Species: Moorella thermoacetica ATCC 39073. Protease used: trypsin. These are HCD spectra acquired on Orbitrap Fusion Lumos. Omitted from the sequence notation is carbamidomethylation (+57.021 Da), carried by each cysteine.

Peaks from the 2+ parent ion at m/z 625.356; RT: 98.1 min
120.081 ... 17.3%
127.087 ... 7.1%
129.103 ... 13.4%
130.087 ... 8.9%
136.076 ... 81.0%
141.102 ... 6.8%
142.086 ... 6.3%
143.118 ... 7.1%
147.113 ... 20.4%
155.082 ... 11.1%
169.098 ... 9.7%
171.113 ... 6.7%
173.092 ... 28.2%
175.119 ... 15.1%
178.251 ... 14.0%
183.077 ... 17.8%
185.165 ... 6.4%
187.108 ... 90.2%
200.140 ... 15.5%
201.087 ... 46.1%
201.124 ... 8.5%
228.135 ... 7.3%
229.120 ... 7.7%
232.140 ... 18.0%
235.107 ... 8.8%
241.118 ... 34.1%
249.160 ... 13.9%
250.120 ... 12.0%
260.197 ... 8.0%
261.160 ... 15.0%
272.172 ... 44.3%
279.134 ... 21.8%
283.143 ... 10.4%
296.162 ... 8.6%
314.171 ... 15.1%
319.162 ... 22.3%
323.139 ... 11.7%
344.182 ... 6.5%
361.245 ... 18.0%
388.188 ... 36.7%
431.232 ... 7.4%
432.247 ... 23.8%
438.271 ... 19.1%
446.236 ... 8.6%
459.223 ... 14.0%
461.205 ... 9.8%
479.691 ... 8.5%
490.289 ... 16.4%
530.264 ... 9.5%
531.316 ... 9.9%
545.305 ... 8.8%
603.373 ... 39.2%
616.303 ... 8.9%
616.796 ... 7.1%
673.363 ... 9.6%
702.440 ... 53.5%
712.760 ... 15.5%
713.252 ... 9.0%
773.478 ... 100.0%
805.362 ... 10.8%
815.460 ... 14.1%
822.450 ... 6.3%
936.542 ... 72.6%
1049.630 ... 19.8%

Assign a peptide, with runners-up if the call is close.
EALYAVLETLK
Reliability: very high

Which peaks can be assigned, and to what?
y1-H2O 129.103; y1-NH3 130.087; imm. Y 136.076; internal AV-CO 143.118; y1 147.113; internal AV 171.113; a2 173.092; b2-H2O 183.077; b2 201.087; internal YA 235.107; y2 260.197; b3-H2O 296.162; b3 314.171; internal LET 344.182; y3 361.245; b4-H2O 459.223; y4 490.289; b5-H2O 530.264; y5 603.373; y6 702.440; y7 773.478; y8 936.542; y9 1049.630

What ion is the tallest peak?
m/z 773.478 corresponds to y7, i.e. the last 7 residues (AVLETLK), charge 1+.

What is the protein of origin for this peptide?
Replicative DNA helicase (Moth_0134, Q2RM66), residues 28 to 38.

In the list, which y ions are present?
y1, y2, y3, y4, y5, y6, y7, y8 and y9.

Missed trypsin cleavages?
No missed sites.